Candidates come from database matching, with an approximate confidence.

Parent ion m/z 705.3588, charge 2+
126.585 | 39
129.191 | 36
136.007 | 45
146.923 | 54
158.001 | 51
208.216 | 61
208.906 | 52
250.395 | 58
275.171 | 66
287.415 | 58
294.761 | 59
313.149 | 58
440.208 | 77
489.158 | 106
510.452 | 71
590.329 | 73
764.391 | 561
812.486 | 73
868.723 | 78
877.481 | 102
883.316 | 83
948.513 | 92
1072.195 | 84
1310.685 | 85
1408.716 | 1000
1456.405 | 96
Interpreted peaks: y3+ (275.171), b4-H2O+ (313.149), y6+ (590.329), y8+ (764.391), y9+ (877.481), y10+ (948.513)
Assignment: AASTMALSSPAFAGK
Confidence: probable, 90%
PTMs: none | Chemical formula: C61H100N16O20S | Theoretical neutral mass: 1408.7021 Da | Error: +0.7 ppm | Backbone bonds with an ion: 5 of 14 | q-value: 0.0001 | Measured neutral mass: 1408.703 Da | Order not fixed by the main ion series: A1-M5, P10-F12, A13-K15

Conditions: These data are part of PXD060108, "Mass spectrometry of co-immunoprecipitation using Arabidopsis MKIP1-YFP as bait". Organism: Arabidopsis thaliana. Sample conditions: strain: Col-0; extract: anti-YFP co-immunoprecipitate. Digested with trypsin. MS instrument: Q Exactive. Peaks come from MaxQuant's processed lists, in which most multiply charged fragments are given as 1+.